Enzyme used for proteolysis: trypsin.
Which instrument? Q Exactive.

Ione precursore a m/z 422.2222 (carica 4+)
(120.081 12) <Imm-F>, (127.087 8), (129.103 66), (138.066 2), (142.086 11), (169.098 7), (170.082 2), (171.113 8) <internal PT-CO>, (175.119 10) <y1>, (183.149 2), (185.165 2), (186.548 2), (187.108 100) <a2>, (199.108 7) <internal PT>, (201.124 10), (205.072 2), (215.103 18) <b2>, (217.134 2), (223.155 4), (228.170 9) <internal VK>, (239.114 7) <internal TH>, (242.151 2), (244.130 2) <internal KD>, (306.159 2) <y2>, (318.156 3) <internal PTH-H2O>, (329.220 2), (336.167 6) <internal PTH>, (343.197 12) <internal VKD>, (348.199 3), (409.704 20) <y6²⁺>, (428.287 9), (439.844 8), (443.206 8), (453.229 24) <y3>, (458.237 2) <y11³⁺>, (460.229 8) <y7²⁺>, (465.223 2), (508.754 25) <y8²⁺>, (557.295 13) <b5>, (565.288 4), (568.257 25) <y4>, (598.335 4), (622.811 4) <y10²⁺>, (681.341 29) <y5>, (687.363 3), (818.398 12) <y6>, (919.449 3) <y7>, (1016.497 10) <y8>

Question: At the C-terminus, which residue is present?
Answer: Arginine, i.e. R.

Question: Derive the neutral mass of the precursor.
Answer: 1684.860 Da = 4 × (m/z − 1.00728).

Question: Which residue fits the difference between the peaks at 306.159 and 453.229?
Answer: Observed difference: 147.070. Matching residue: phenylalanine (F). Residue mass: 147.068.

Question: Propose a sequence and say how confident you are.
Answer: DVVKDLPTHIDFMR (prob. 99%)

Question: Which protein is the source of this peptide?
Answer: Large ribosomal subunit protein bL25 (rplY, A1B9E9), residues 85 to 98.

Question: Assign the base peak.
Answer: m/z 187.108 is identified as a2, representing the first 2 residues (DV), charge 1+, minus CO.

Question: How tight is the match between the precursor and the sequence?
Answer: The mass error is -0.6 ppm, as the calculated m/z is 422.2224.